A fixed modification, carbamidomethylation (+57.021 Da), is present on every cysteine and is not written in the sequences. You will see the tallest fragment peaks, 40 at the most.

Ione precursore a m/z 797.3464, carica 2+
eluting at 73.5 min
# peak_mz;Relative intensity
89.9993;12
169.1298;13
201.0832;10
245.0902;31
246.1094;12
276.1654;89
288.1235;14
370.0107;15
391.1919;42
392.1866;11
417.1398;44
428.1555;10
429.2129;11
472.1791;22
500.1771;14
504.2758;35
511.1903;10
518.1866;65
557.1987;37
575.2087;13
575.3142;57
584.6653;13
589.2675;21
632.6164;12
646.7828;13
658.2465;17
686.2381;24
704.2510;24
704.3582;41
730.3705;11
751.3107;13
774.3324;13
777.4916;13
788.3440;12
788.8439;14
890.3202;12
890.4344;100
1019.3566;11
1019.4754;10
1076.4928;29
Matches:
1) FN(-17.03)GDTGEWEALDTR (moderate)
Measured neutral mass: 1592.678 Da
Assigned peaks: 245.0902 = b2+, 276.1654 = y2+, 391.1919 = y3+, 417.1398 = b4+, 500.1771 = b5-H2O+, 504.2758 = y4+, 518.1866 = b5+, 557.1987 = b6-H2O+, 575.2087 = b6+, 575.3142 = y5+, 589.2675 = y10++, 646.7828 = y11++, 686.2381 = b7-H2O+, 704.2510 = b7+, 704.3582 = y6+, 788.3440 = precursor-H2O++, 788.8439 = precursor-H2O++ isotope, 890.3202 = b8+, 890.4344 = y7+, 1019.3566 = b9+, 1019.4754 = y8+, 1076.4928 = y9+

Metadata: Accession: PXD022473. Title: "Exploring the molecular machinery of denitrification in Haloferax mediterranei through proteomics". Derived from Haloferax mediterranei ATCC 33500. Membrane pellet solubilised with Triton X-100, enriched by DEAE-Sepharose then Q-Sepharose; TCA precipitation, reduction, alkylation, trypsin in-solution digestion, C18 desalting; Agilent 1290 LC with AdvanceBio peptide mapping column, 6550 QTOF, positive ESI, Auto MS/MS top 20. Sample conditions: strain: R-4 (ATCC 33500); material: membrane fraction (detergent micelles); genotype: wild type; treatment: anaerobic with 50 mM nitrate (denitrifying); time: 6 days anaerobic incubation; medium: 20% salt water with 0.5% yeast extract; extract: Triton X-100 solubilised membrane proteins; method: reversed-phase peptide LC, positive ESI QTOF, Auto MS/MS. The proteins were cleaved with trypsin. Fragmentation was carried out by CID.